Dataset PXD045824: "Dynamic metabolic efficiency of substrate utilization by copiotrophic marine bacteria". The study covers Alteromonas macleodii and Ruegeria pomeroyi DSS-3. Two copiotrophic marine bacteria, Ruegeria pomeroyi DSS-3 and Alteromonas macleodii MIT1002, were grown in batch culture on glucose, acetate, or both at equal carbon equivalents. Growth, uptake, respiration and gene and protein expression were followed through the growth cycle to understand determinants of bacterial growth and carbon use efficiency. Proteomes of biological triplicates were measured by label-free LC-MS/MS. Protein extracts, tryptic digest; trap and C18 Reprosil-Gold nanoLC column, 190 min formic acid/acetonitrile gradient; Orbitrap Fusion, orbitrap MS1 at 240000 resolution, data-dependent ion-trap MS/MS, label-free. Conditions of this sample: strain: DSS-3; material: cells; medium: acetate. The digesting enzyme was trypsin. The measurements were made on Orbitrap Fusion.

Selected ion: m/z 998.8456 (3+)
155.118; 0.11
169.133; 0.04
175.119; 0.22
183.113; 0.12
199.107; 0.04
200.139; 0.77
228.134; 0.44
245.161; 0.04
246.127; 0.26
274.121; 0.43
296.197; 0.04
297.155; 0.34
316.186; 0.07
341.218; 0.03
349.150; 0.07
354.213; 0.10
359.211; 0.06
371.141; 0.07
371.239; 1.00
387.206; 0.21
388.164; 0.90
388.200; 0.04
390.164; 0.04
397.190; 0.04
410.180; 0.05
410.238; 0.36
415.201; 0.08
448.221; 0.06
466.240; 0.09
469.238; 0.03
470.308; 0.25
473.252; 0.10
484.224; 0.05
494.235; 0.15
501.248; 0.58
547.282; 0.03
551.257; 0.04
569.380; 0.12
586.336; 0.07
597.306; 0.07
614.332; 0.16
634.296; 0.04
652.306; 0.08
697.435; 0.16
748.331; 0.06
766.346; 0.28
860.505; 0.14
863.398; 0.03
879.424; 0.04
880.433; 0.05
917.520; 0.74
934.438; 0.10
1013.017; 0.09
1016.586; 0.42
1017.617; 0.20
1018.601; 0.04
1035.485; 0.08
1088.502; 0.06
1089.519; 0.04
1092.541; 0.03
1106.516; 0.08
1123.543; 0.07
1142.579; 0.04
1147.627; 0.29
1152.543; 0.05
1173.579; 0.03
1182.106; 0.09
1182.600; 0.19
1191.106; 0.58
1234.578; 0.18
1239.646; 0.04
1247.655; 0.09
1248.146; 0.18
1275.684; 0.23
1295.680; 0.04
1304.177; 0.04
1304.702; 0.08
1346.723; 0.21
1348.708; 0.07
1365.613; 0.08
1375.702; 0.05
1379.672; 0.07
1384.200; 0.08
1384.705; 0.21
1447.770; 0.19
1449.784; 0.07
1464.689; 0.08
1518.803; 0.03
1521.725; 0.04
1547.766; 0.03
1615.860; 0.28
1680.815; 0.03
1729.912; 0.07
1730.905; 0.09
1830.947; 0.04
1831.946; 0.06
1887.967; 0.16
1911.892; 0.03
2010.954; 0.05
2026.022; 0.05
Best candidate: NIC(cam)LIPTSAHGTNPATAQMVGYQVVPVR
Match probability: 0.99
Could also be: none in contention
Calculated mass: 2993.5215 Da
Bond coverage: 23 of 27
Protein match: Glycine dehydrogenase (decarboxylating) (gcvP, Q5LLG8)
Position in protein: 590-617
Identified fragments: 371.239 -> y3, 388.164 -> b3, 200.139 -> a2, 917.520 -> y8, 501.248 -> b4, 1191.106 -> y23^2, 228.134 -> b2, 274.121 -> internal IC(cam), 1016.586 -> y9, 1147.627 -> y10, 1615.860 -> y15, 246.127 -> internal IC(cam)-CO, 470.308 -> y4, 1275.684 -> y11, 175.119 -> y1, 1346.723 -> y12, 1384.705 -> y26^2 13C, 387.206 -> internal IC(cam)L, 1447.770 -> y13, 1182.600 -> y23-NH3^2, 1248.146 -> y24^2 13C, 1887.967 -> y18, 614.332 -> b5, 697.435 -> y6, 494.235 -> internal PTSAH, 860.505 -> y7, 569.380 -> y5, 354.213 -> y3-NH3, 473.252 -> a4, 1182.106 -> y23-H2O^2, 1013.017 -> y19^2, 1247.655 -> y24^2, 1730.905 -> y16 13C, 1384.200 -> y26^2, 371.141 -> b3-NH3, 1379.672 -> b13, 349.150 -> internal GYQ, 1729.912 -> y16, 586.336 -> a5, 597.306 -> b5-NH3, 1831.946 -> y17 13C, 448.221 -> internal VGYQ, 484.224 -> b4-NH3, 410.180 -> internal HGTN, 296.197 -> internal VVP, 1295.680 -> y25-NH3^2, 551.257 -> internal PTSAHG, 1830.947 -> y17, 199.107 -> internal PT, 1304.177 -> y25^2, 1142.579 -> y22^2, 1518.803 -> y14, 469.238 -> internal PATAQ, 1547.766 -> b15